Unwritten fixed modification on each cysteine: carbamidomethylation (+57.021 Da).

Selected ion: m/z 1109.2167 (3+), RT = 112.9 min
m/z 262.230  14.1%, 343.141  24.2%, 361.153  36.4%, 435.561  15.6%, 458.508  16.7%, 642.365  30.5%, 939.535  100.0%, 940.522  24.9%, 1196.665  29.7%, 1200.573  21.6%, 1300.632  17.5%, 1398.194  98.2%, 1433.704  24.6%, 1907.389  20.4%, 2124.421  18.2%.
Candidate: CSLVAPVSLSGPSDGSAASSSPDASVPSLPGANKR, probability 60%
Identified fragments: 939.535 y_9, 1398.194 y_30(2+), 361.153 b_3, 642.365 y_6, 1196.665 y_12, 1433.704 y_31(2+), 343.141 b_3-H2O

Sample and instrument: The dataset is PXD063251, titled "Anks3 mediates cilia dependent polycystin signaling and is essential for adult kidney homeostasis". The origin of the sample is Mus musculus. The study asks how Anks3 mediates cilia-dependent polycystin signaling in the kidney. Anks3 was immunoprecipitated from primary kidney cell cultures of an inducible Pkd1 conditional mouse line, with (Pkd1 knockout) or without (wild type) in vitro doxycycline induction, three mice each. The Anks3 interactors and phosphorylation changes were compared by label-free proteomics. Conditions of this sample: strain: Pkd1 flox/flox; Pax8rtTA; TetOCre; material: primary kidney cell culture; extract: anti-Anks3 immunoprecipitate, 75 kDa gel band. Digestion enzyme: trypsin. Source instrument: Q Exactive Plus.